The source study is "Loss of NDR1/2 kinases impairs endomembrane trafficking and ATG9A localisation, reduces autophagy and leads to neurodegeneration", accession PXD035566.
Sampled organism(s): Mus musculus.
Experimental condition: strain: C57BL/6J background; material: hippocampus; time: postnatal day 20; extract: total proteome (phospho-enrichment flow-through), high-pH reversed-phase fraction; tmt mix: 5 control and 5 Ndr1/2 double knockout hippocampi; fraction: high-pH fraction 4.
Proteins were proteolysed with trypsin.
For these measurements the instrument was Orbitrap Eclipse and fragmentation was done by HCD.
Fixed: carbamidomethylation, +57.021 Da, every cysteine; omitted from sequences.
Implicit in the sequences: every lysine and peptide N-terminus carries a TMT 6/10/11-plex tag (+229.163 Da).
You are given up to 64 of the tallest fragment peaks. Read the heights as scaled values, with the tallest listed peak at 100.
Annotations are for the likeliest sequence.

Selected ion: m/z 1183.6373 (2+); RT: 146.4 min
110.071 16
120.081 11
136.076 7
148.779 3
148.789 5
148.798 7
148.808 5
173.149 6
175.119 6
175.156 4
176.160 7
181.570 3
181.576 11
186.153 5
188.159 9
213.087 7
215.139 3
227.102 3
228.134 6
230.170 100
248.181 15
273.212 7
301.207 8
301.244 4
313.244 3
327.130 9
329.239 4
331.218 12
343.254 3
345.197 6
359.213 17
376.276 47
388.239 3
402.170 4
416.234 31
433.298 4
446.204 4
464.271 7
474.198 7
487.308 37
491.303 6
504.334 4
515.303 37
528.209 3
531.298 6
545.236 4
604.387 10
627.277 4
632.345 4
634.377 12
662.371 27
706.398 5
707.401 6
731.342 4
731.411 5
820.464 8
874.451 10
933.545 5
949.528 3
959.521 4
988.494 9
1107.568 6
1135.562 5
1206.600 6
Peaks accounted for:
* 376.276 = y1
* 491.303 = y2
* 604.387 = y3
* 820.464 = y5
* 933.545 = y6
* 359.213 = b1
* 416.234 = b2
* 515.303 = b3
* 662.371 = b4
* 874.451 = b6
* 988.494 = b7
* 1135.562 = b8
* 1206.600 = b9
* 331.218 = a1
* 388.239 = a2
* 487.308 = a3
* 634.377 = a4
* 1107.568 = a8
* 213.087 = int PD
* 228.134 = int VQ
* 327.130 = int PDN
* 474.198 = int FPDN
* 545.236 = int PDNFA
* 120.081 = imm(F)
* 230.170 = cleaved tag
Top candidate: EGVFPDNFAVQISELDK (almost certain, 99%)
PTMs: only the fixed ones; Molecular formula: C102[13C]8H170N22[15N]2O33; Share of listed intensity explained: 66%; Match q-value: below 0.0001; Taxon: Mus musculus; Precursor neutral mass: 2365.260 Da; Order taken from the database: P5-D6, V10-Q11, S13-E14